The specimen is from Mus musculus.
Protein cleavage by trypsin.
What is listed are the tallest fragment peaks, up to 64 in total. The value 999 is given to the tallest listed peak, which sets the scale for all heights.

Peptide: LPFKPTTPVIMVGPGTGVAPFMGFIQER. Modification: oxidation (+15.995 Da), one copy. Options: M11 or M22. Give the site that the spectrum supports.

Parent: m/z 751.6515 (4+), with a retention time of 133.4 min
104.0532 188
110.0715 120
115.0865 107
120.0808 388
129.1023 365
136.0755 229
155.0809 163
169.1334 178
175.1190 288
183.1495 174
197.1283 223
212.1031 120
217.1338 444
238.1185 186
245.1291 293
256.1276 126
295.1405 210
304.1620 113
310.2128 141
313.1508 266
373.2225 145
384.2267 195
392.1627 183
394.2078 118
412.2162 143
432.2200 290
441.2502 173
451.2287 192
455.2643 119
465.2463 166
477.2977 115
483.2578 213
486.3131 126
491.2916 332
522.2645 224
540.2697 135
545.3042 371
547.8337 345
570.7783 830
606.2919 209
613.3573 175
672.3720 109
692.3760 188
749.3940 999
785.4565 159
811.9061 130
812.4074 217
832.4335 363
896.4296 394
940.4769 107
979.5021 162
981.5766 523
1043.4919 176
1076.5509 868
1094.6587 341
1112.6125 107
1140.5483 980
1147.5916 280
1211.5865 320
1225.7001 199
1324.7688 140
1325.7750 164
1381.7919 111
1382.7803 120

Placement on M22 fits y9++ at 570.7783, y7 at 896.4296 and y9 at 1140.5483; placement on M11 does not. The peptide is LPFKPTTPVIMVGPGTGVAPFM(ox)GFIQER; the site is M22.

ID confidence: 0.99
Marked peaks: 749.3940 -> y6, 1140.5483 -> y9, 1076.5509 -> y9-CH4SO, 570.7783 -> y9++, 981.5766 -> b9, 217.1338 -> int PF-CO, 896.4296 -> y7, 120.0808 -> immonium F, 545.3042 -> y4, 832.4335 -> y7-CH4SO, 547.8337 -> b10++, 1094.6587 -> b10, 491.2916 -> b9++, 1211.5865 -> y10, 245.1291 -> int PF, 432.2200 -> y3, 175.1190 -> y1, 1147.5916 -> y10-CH4SO, 313.1508 -> int GPGT, 197.1283 -> int PV, 812.4074 -> y15++ iso1, 483.2578 -> int PGTGVA, 606.2919 -> y10++, 1225.7001 -> b11, 384.2267 -> b7-H2O++, 104.0532 -> immonium M, 692.3760 -> y5, 238.1185 -> int PGT-H2O, 392.1627 -> int PFM(ox), 169.1334 -> int PV-CO, 1043.4919 -> y8, 613.3573 -> b11++, 183.1495 -> a2, 441.2502 -> int PVIM, 1325.7750 -> b12 iso1, 155.0809 -> int GP, 979.5021 -> y8-CH4SO, 785.4565 -> b7, 373.2225 -> int PFK, 412.2162 -> int PGTGV, 310.2128 -> int PVI, 1324.7688 -> b12, 811.9061 -> y15++, 256.1276 -> int PGT, 212.1031 -> int GPG, 304.1620 -> y2, 1381.7919 -> b13, 672.3720 -> int PFKPTT